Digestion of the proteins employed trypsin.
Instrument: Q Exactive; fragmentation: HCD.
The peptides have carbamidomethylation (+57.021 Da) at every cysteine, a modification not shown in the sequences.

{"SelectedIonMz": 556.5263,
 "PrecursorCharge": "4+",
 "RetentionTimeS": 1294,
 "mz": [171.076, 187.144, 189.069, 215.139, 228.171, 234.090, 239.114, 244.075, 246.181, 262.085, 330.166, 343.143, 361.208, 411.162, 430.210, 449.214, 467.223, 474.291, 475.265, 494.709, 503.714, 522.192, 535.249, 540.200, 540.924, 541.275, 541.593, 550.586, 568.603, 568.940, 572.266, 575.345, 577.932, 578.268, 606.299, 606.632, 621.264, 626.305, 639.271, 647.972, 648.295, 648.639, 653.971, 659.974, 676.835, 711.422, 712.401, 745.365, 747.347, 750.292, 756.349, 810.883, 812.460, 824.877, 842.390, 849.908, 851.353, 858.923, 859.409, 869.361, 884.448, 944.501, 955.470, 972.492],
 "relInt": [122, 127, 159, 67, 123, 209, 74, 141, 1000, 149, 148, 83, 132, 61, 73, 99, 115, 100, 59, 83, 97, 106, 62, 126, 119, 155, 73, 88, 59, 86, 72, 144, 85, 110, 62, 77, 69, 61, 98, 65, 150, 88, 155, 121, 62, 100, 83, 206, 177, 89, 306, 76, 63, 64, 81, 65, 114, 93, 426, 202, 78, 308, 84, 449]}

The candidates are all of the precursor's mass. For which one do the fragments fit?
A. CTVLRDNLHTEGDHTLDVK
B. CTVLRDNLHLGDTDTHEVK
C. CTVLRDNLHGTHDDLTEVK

Choose A, CTVLRDNLHTEGDHTLDVK. b and y ions matched to peaks: 15 for A, 8 for B and 8 for C.

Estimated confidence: almost certain
Peak identities: y(2) at 246.181, b(8) at 972.492, b(7) at 859.409, a(8) at 944.501, b(13)++ at 756.349, a(2) at 234.090, b(6) at 745.365, b(13)-H2O++ at 747.347, b(2) at 262.085, TLD internal at 330.166, y(5) at 575.345, b(2)-H2O at 244.075, y(3) at 361.208, TL-CO internal at 187.144, y(2)-H2O at 228.171, b(17)+++ at 659.974, DHTL internal at 467.223, y(4) at 474.291, b(8)-NH3 at 955.470, b(3)-H2O at 343.143, y(6) at 712.401, b(7)-NH3 at 842.390, y(8) at 884.448, HT internal at 239.114, b(7)++ at 430.210, TL internal at 215.139, b(14)++ at 824.877, y(11)++ at 626.305, GDHT internal at 411.162